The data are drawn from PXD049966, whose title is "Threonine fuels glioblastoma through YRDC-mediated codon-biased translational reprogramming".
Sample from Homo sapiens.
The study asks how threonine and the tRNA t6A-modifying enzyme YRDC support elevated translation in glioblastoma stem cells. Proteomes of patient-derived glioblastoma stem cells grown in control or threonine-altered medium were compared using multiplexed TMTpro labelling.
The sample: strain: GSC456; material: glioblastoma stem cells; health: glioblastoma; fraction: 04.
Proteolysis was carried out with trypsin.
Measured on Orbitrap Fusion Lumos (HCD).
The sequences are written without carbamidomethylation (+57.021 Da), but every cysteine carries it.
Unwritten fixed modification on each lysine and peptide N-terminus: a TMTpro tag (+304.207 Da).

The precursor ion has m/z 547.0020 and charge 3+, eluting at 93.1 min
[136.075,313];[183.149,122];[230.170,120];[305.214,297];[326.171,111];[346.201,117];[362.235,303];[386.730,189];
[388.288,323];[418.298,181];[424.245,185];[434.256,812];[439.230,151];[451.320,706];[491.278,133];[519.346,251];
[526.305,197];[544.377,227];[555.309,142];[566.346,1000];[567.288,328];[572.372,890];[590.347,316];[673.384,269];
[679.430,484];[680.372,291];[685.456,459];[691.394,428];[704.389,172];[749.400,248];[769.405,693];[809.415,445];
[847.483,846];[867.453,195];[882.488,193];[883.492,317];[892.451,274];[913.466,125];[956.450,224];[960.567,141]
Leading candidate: DAVTVGLLDK
Conf.: 99%
Modified residues: only the fixed ones
Molecular formula: C61[13C]14H129N13[15N]4O22
Calculated mass: 1637.9849 Da
Explained intensity: 35%
Bonds covered: 7 of 9
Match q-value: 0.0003
Organism: Homo sapiens
Neutral mass: 1637.984 Da
Order taken from the database: D1-A2, V5-G6
Peaks accounted for: 451.320 -> y1; 566.346 -> y2; 679.430 -> y3; 491.278 -> b2; 590.347 -> b3; 691.394 -> b4; 847.483 -> b6; 960.567 -> b7; 673.384 -> b4-H2O; 305.214 -> tag ion